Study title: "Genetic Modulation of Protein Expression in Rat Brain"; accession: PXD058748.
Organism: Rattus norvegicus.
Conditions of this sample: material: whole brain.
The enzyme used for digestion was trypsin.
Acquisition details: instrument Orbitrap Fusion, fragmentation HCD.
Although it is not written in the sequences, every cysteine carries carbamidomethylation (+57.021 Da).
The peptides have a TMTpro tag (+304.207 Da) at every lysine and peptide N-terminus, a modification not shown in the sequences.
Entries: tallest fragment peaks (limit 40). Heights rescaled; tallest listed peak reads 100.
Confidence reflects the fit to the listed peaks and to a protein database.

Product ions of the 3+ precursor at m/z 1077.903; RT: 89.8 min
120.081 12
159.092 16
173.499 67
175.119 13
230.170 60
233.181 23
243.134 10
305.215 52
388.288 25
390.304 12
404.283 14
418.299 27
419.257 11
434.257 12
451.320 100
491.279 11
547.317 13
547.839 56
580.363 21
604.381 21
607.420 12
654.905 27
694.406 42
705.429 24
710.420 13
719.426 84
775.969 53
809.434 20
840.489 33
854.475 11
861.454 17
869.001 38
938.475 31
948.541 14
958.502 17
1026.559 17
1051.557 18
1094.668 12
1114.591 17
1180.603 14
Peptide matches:
1. KIEDLTELEGWEELEDNEK | 0.99
Modified residues: only the fixed ones
Theoretical neutral mass: 3230.7016 Da
Matched intensity: 62%
Observed mass: 3230.687 Da
Matched peaks:
159.092	imm W
243.134	internal IE
305.215	cleaved tag
451.320	y1
547.839	b4^2
580.363	y2
604.381	b5^2
654.905	b6^2
694.406	y3
710.420	b7-H2O^2
719.426	b7^2
775.969	b8^2
809.434	y4
840.489	b9^2
869.001	b10^2
938.475	y5
1026.559	b12^2
1051.557	y6
1094.668	b4
1180.603	y7